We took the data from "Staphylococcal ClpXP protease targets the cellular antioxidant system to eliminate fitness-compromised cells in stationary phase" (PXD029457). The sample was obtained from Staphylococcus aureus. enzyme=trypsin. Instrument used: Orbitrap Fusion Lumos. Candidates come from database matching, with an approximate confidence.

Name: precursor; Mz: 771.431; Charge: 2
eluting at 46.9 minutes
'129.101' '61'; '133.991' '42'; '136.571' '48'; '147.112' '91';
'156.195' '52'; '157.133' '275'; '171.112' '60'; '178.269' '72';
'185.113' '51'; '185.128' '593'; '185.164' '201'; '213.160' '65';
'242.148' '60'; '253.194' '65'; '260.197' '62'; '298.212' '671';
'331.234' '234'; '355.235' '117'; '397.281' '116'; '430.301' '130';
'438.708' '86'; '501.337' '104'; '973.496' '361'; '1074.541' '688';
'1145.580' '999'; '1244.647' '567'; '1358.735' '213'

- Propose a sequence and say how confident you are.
    AIIVATNDNEAVAIK	almost certain

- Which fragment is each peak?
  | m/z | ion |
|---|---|
| 147.112 | y1+ |
| 260.197 | y2+ |
| 331.234 | y3+ |
| 430.301 | y4+ |
| 501.337 | y5+ |
| 973.496 | y9+ |
| 1074.541 | y10+ |
| 1145.580 | y11+ |
| 1244.647 | y12+ |
| 185.128 | b2+ |
| 298.212 | b3+ |
| 397.281 | b4+ |
| 129.101 | y1-H2O+ |
| 157.133 | a2+ |
| 171.112 | internal VA |
| 185.164 | internal IV-CO |
| 213.160 | internal IV |
| 242.148 | internal AVA |
| 355.235 | internal AVAI |

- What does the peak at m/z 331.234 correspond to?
  m/z 331.234 represents y3+, namely the last 3 residues (AIK), charge 1+.

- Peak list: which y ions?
  y1, y2, y3, y4, y5, y9, y10, y11 and y12.